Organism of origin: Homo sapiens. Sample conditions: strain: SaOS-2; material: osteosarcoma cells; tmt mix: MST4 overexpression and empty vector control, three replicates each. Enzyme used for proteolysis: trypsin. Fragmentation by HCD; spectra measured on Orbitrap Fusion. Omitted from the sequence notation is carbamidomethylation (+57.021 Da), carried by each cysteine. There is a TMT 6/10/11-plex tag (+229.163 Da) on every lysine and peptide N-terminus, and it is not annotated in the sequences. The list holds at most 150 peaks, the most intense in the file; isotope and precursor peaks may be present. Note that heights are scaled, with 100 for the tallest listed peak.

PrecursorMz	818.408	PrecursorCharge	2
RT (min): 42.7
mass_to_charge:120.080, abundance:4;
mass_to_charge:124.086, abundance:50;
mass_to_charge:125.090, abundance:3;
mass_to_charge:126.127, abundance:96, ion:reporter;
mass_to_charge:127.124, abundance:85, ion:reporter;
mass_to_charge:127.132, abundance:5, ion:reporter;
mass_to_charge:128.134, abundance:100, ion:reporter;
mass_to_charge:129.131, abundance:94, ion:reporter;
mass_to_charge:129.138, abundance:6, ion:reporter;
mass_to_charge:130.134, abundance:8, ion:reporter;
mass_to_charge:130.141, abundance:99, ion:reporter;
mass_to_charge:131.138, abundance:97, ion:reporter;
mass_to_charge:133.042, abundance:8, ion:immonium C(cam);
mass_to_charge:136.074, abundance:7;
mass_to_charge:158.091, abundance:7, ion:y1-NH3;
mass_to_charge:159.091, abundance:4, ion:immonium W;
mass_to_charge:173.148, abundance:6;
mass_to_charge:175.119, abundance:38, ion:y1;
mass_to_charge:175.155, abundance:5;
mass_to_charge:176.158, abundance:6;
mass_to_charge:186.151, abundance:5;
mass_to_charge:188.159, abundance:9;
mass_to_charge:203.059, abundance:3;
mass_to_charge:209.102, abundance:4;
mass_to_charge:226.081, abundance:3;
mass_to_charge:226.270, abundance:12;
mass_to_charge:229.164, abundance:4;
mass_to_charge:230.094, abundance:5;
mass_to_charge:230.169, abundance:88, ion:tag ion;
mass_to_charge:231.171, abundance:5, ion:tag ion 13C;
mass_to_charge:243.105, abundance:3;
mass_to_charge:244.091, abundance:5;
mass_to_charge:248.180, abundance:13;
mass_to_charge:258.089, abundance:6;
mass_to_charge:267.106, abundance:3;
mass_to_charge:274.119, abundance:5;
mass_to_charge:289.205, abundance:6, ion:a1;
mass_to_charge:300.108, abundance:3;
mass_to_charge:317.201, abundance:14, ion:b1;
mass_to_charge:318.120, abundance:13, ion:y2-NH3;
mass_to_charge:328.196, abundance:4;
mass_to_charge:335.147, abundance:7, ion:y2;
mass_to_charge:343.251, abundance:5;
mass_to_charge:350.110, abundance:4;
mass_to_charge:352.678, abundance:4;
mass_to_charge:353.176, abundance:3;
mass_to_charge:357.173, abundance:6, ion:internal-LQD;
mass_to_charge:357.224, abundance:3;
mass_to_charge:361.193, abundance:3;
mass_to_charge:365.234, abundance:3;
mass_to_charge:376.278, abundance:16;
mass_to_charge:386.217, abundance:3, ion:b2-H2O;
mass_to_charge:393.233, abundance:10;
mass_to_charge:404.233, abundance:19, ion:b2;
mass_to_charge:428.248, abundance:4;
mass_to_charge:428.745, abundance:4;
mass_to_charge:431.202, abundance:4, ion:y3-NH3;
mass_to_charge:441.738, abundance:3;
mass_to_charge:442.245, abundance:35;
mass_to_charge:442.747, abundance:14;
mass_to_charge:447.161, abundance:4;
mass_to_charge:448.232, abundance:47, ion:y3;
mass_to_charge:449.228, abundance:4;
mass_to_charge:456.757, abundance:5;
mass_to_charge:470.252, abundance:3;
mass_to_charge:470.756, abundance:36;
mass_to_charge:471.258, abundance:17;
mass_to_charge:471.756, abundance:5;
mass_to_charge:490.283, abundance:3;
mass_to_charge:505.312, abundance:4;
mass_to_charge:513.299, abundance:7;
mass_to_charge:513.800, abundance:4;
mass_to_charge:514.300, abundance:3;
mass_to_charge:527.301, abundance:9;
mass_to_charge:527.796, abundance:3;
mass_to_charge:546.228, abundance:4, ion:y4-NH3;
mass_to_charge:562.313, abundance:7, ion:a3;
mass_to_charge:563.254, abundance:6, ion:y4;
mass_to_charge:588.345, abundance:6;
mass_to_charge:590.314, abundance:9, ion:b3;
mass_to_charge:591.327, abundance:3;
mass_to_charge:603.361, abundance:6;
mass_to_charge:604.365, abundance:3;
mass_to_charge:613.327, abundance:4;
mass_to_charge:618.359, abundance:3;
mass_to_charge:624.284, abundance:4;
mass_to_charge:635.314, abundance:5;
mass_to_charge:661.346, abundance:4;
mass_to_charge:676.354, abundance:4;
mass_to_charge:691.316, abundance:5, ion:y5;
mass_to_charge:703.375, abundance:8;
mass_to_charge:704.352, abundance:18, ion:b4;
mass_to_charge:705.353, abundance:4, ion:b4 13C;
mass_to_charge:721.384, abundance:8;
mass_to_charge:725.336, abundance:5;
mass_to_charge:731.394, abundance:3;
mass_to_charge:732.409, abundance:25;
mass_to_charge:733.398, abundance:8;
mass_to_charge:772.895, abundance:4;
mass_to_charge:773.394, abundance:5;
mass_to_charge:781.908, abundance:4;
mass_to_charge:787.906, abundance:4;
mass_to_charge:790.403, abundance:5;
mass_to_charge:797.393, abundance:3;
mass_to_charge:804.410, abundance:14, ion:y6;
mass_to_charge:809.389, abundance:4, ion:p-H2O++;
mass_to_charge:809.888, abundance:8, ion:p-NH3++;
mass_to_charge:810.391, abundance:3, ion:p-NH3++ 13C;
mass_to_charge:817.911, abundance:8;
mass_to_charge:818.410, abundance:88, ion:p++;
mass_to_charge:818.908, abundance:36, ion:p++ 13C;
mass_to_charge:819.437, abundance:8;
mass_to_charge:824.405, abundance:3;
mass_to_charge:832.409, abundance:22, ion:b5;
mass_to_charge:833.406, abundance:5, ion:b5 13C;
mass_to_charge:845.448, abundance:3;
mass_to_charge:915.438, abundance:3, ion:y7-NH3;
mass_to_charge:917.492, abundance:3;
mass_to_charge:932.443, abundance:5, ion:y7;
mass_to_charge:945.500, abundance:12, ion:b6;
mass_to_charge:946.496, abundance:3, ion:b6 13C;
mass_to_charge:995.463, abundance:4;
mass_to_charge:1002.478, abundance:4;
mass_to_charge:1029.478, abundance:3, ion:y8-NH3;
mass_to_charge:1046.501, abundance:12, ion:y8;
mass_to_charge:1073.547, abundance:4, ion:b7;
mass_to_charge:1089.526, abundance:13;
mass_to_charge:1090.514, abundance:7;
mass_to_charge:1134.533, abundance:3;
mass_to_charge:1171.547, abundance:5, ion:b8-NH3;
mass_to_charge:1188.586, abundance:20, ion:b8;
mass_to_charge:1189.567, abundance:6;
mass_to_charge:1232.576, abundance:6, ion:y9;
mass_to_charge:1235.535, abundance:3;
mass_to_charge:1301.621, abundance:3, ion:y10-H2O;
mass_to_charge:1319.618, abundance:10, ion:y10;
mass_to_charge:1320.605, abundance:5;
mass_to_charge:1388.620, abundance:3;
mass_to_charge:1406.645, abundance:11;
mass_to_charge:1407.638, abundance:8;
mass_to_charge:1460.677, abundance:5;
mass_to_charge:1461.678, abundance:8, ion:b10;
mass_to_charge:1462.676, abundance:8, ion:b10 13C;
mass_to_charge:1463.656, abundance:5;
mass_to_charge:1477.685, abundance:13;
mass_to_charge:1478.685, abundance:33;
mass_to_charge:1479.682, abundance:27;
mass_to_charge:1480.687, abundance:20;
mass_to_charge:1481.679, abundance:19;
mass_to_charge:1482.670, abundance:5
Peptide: SSWNQLQDLCR
P(correct): 99%
Chemical formula: C66[13C]4H111N20[15N]O22S | Theoretical neutral mass: 1634.8038 Da | Intensity explained: 62% | Bonds covered: 10 of 10 | Source protein: Histone-lysine N-methyltransferase SUV39H1 (SUV39H1, O43463) | Taxon: Homo sapiens | Order taken from the database: none